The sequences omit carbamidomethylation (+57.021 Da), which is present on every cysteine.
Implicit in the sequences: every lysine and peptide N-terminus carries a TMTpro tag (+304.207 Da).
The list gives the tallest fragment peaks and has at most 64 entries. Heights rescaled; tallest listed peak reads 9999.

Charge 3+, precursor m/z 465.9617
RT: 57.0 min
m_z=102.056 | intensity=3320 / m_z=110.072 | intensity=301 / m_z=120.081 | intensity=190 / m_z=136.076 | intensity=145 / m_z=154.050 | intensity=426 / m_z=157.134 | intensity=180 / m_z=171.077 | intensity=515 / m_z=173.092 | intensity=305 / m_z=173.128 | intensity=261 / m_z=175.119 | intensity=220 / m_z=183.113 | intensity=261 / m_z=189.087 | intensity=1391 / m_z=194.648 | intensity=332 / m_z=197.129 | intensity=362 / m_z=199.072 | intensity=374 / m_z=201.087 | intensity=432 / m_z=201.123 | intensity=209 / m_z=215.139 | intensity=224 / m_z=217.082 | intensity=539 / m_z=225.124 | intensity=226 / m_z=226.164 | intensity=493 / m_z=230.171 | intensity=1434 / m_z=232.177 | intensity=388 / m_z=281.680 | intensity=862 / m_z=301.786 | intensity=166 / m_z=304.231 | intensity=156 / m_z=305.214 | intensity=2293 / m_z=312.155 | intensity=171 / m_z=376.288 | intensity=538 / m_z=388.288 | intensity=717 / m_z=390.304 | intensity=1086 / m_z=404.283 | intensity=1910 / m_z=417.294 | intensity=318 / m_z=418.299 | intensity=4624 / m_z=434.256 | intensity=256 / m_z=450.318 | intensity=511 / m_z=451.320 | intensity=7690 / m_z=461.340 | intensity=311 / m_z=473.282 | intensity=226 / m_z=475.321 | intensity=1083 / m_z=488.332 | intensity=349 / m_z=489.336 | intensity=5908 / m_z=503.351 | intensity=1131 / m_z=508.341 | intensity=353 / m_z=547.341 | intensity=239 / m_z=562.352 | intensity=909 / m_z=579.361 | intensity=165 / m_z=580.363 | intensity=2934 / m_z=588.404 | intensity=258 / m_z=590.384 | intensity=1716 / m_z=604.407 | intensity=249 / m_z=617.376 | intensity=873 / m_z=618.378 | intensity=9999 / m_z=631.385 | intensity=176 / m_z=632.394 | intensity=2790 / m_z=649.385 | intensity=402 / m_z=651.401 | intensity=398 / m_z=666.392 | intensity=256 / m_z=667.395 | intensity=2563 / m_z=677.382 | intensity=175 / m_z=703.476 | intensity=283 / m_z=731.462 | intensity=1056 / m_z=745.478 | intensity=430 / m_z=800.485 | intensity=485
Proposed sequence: VVELAEK 95%
Mods: only the fixed ones
Molecular formula: C51[13C]14H112N10[15N]4O18
Calculated monoisotopic mass: 1394.8630 Da
Neutral mass: 1394.863 Da
Order not shown by the fragments: none
Assignments: 102.056 (imm. E), 226.164 (y1²⁺), 281.680 (y2-H2O²⁺), 305.214 (cleaved tag), 376.288 (a1), 404.283 (b1), 451.320 (y1), 503.351 (b2), 562.352 (y2-H2O), 580.363 (y2), 632.394 (b3), 651.401 (y3), 745.478 (b4)

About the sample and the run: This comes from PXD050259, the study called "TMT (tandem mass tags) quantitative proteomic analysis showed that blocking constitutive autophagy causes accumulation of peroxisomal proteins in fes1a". Source species: Arabidopsis thaliana. Sample details: material: seedlings; medium: MS solid medium. The proteins underwent trypsin digestion. Data were collected with HCD fragmentation on Q Exactive HF.